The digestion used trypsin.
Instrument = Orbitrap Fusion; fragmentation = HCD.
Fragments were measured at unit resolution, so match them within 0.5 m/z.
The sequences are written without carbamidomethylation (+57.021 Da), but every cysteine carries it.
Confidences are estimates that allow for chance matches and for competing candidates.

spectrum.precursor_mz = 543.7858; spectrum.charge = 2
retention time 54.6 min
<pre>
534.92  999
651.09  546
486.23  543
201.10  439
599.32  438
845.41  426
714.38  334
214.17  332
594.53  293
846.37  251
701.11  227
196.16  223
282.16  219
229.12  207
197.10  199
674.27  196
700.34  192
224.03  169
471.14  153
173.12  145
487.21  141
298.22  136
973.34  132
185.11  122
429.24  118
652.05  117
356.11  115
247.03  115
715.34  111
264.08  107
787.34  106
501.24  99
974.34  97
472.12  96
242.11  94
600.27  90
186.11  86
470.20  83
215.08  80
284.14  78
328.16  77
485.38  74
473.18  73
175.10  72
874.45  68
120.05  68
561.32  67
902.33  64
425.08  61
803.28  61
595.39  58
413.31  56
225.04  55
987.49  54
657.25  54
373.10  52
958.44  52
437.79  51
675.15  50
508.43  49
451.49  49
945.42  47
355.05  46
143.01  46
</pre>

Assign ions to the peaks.
  185.11 y1 +R(+10.01)
  282.16 y2 +P
  429.24 y3 +F
  486.23 y4 +G
  599.32 y5 +L
  714.38 y6 +D
  845.41 y7 +M
  958.44 y8 +L
  242.11 b2 +QL
  373.10 b3 +M
  902.33 b8
  264.08 y2-H2O
  224.03 b2-H2O
  355.05 b3-H2O
  356.11 b3-NH3
  470.20 b4-H2O
  471.14 b4-NH3
  787.34 b7-H2O
  214.17 a2
  874.45 a8
  534.92 prec-H2O^2+
  120.05 immonium F
  487.21 y4 iso1
  600.27 y5 iso1
  715.34 y6 iso1
  846.37 y7 iso1

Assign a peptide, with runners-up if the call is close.
QLMDLGFPR(+10.01)
Chance of being right: 99%

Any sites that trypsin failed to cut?
Missed cleavages: none.

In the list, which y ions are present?
y1, y2, y3, y4, y5, y6, y7 and y8.